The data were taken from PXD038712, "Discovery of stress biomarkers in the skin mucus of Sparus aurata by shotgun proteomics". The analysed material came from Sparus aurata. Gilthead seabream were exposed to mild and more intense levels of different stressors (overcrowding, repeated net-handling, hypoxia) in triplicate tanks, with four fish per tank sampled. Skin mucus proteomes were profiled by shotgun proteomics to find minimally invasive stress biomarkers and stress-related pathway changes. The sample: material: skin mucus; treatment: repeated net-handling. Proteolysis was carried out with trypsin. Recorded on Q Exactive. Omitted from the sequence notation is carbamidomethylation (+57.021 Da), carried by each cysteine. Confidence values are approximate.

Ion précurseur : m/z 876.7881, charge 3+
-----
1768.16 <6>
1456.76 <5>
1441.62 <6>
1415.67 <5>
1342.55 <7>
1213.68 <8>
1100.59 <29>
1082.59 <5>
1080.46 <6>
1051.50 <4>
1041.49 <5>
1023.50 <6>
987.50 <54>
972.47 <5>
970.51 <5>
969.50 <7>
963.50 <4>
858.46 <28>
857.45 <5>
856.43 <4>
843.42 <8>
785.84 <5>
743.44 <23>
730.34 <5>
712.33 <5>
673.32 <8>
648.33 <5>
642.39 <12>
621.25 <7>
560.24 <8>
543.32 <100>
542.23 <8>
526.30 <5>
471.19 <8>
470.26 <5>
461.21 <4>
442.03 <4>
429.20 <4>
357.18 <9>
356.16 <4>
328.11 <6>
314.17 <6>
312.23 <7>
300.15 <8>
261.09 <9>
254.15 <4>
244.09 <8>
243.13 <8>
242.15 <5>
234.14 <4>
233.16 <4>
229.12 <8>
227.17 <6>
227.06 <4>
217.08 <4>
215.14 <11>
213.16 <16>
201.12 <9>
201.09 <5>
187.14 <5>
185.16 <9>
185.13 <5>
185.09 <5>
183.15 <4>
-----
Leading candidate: EMLDALGLESIDQLIEDTVPASIR (prob. 0.99)
Intensity explained: 73%; Backbone bonds with an ion: 14 of 23; From protein: Glycine cleavage system P protein (GLDC, A0A671UIU6)
Ions assigned: y5 at 543.32, y6 +V at 642.39, y7 +T at 743.44, y8 +D at 858.46, y9 +E at 987.50, y10 +I at 1100.59, y11 +L at 1213.68, y13 +DQ at 1456.76, b2 +EM at 261.09, b5 +LDA at 560.24, b6 +L at 673.32, b7 +G at 730.34, b8 +L at 843.42, b9 +E at 972.47, b13 at 1415.67, y5-NH3 at 526.30, y9-H2O at 969.50, y10-H2O at 1082.59, b3-H2O at 356.16, b4-H2O at 471.19, b5-H2O at 542.23, b7-H2O at 712.33, b10-H2O at 1041.49, internal-AL at 185.13, internal-SI at 201.12, internal-LE-CO at 215.14, internal-ES at 217.08, internal-LI at 227.17, internal-LD at 229.12, internal-QL at 242.15, internal-LE at 243.13, internal-DQ at 244.09, internal-LDA at 300.15, internal-IDQ at 357.18, internal-IDQL at 470.26